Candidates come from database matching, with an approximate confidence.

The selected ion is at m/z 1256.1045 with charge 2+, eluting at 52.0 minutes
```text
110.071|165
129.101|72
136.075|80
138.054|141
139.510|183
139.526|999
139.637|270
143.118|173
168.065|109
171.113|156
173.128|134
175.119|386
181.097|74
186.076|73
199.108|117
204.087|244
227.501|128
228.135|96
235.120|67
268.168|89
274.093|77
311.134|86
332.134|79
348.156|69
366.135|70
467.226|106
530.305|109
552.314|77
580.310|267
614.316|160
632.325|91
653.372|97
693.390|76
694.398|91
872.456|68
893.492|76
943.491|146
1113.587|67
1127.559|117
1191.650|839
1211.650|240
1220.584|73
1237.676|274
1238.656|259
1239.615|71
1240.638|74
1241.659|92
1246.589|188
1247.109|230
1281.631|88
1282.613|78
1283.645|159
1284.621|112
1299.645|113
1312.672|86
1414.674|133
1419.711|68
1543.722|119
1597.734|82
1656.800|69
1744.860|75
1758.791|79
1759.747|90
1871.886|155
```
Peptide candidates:
1) SIPTVNENLEN(deam)YYLEVNELEK	strong, 85%
Formula: C111H171N25O41
Calculated mass: 2510.2064 Da
Share of listed intensity explained: 14%
Bond coverage: 5 of 20
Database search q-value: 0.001
Source protein: Lumican (LUM, Q05443)
Protein positions: 272-292
Observed mass: 2510.194 Da
Residues the ladder does not order: S1-N8, Y12-V16, N17-K21
Explained peaks:
129.101 y1-H2O
136.075 Imm-Y
173.128 a2
614.316 y5-H2O
632.325 y5
1247.109 precursor-H2O^2
1281.631 y10-H2O
1282.613 y10-NH3
1299.645 y10
1414.674 y11
1543.722 y12
1656.800 y13

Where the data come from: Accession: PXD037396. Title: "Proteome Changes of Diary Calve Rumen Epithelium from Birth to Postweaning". Biological source: Bos taurus. Experimental condition: strain: Holstein; material: rumen epithelium. The digest was prepared with trypsin. Fragmentation by HCD; spectra measured on Q Exactive HF.